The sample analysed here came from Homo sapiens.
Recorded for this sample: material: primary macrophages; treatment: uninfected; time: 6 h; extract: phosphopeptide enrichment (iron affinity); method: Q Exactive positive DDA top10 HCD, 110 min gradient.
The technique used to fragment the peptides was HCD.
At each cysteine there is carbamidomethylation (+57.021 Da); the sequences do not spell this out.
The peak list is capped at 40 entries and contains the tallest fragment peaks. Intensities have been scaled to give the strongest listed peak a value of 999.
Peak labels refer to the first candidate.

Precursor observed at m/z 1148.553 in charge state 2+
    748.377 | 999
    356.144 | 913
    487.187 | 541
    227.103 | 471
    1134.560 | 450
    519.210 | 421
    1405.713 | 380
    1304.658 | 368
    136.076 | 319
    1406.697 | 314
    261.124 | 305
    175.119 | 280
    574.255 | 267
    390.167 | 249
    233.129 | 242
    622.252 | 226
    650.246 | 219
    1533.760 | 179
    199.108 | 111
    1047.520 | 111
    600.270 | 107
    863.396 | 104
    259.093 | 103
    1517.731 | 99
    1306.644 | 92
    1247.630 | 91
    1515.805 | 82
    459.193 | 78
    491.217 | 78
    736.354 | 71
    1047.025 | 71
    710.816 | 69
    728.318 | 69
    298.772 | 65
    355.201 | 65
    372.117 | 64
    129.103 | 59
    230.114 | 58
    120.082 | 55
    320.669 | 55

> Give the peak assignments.
  748.377 y7
  356.144 internal PEE
  487.187 internal PEEM
  227.103 internal PE
  1134.560 y11
  519.210 b4
  1405.713 y14
  1304.658 y13
  136.076 imm Y
  261.124 b2
  175.119 y1
  390.167 b3
  233.129 a2
  622.252 a5
  650.246 b5
  1533.760 y15
  199.108 internal PE-28
  1047.520 y10
  600.270 internal PEEMI
  863.396 y8
  259.093 internal EE
  1247.630 y12
  491.217 a4
  230.114 internal QT

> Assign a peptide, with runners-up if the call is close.
1. YPEEMIQTGISAIDGMNSIAR (confidence 99%)

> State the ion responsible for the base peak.
m/z 748.377 corresponds to y7, i.e. the last 7 residues (GMNSIAR), charge 1+.

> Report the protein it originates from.
V-type proton ATPase subunit B, brain isoform (ATP6V1B2, P21281), residues 165 to 185.